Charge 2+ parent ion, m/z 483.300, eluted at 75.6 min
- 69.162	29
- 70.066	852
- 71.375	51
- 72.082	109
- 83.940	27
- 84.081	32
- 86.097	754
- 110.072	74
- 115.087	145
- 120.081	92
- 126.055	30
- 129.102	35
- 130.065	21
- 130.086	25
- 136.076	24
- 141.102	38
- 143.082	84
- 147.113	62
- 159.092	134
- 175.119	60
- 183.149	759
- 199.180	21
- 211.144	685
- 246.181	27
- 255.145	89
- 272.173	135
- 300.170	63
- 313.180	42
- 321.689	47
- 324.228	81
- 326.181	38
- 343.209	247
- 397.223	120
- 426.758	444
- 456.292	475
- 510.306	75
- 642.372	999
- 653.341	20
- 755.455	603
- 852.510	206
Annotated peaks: y1 +R = 175.119; y2 +P = 272.173; y3 +A = 343.209; y4 +L = 456.292; y5 +W = 642.372; y5++ = 321.689; y6 +L = 755.455; y7 +P = 852.510; y7++ = 426.758; b2 +LP = 211.144; b3 +L = 324.228; b4 +W = 510.306; y2-NH3 = 255.145; y3-NH3 = 326.181; y5-NH3++ = 313.180; a2 = 183.149; internal-LW = 300.170; internal-PLW = 397.223; imm(P) = 70.066; imm(L/I) = 86.097; imm(W) = 159.092
Likeliest peptide: LPLWLAPR
Confidence: 0.99
Next best: none
Mods: none
Elemental formula: C48H76N12O9
Calculated monoisotopic mass: 964.5858 Da
Share of listed intensity explained: 88%
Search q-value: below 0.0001
Protein: Threonine--tRNA ligase (thrS, A1B0M2)
Residues: 543-550
Taxon: Paracoccus denitrificans

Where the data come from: Sample source (organism): Paracoccus denitrificans SD1. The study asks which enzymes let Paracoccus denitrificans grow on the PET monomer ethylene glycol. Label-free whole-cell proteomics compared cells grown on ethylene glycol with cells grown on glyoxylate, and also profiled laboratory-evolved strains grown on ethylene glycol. The sample: material: cells. Proteolysis was carried out with trypsin. How were the spectra acquired? On Orbitrap Exploris 480, using HCD.